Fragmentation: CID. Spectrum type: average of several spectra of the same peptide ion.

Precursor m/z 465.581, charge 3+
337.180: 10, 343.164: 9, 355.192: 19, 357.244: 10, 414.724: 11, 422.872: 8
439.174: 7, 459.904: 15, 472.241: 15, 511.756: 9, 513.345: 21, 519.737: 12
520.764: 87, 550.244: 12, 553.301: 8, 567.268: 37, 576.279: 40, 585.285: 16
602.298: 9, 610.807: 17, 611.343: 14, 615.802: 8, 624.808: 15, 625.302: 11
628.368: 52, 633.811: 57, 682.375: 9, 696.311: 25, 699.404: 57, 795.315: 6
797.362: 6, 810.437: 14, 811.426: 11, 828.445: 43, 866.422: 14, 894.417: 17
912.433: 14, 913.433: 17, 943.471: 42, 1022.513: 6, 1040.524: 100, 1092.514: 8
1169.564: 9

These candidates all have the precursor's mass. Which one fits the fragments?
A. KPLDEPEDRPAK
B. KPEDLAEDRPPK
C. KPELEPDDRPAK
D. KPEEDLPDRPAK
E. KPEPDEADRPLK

The answer is E, KPEPDEADRPLK. Ion matches (b and y): 4 for A, 8 for B, 7 for C, 7 for D and 18 for E.

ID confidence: very strong, 99%
Assigned peaks:
b3-H2O: 337.180
int(ADR): 343.164
b3: 355.192
y3: 357.244
y7^2+: 414.724
y11^3+: 422.872
int(PEPD): 439.174
y8^2+: 472.241
y9-H2O^2+: 511.756
y4: 513.345
b9^2+: 519.737
y9^2+: 520.764
b5-NH3: 550.244
b5: 567.268
y10-H2O^2+: 576.279
y10^2+: 585.285
y5-NH3: 611.343
b11-H2O^2+: 615.802
b11^2+: 624.808
y11-NH3^2+: 625.302
y5: 628.368
y11^2+: 633.811
y6-NH3: 682.375
b6: 696.311
y6: 699.404
y7-H2O: 810.437
y7-NH3: 811.426
y7: 828.445
y8: 943.471
y9-H2O: 1022.513
y9: 1040.524
y10: 1169.564